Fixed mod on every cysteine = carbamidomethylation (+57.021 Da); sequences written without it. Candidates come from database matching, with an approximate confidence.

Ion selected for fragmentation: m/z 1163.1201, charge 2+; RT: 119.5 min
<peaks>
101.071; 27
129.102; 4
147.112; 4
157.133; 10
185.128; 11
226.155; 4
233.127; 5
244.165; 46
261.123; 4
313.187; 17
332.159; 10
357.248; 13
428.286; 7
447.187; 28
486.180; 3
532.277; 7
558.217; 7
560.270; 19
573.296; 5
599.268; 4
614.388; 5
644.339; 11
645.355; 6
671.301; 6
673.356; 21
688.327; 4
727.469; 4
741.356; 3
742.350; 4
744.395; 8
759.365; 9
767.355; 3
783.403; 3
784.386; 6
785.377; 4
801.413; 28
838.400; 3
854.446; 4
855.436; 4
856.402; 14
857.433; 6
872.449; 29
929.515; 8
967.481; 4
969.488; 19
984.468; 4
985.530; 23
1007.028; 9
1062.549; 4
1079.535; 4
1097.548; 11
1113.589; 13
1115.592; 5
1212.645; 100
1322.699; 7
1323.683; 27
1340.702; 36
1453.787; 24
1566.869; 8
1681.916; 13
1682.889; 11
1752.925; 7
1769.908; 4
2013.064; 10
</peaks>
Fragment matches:
- 1212.645: y12
- 244.165: y2
- 1340.702: y13
- 872.449: b8
- 447.187: int PYAD
- 1323.683: y13-NH3
- 101.071: Imm-Q
- 1453.787: y14
- 985.530: b9
- 673.356: int PYADLI
- 560.270: int PYADL
- 313.187: b3
- 1113.589: b10
- 357.248: y3
- 185.128: b2
- 644.339: b6
- 157.133: a2
- 332.159: int PYA
- 2013.064: y19
- 759.365: b7
- 1007.028: y19^2
- 1566.869: y15
- 428.286: y4
- 1752.925: y17
- 1322.699: y13-H2O
- 233.127: int PY-CO
- 614.388: y6
- 1115.592: y11
- 261.123: int PY
- 147.112: y1
- 129.102: y1-H2O
- 727.469: y7
- 599.268: int PADSDL
- 1062.549: y20-NH3^2
- 226.155: y2-H2O
- 854.446: b8-H2O
- 741.356: b7-H2O
- 486.180: int PADSD
Candidate peptides:
1. ALQPYADLIQPADSDLSVAIPK | very high
Monoisotopic mass: 2324.2264 Da
Precursor neutral mass: 2324.226 Da
Residues whose order the peaks leave open: A1-L2, P4-Y5, A12-D15, S17-V18

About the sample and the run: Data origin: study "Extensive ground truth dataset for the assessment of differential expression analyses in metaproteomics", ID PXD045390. Digestion of the proteins employed trypsin. MS instrument: Orbitrap Exploris 480 | fragmentation: HCD.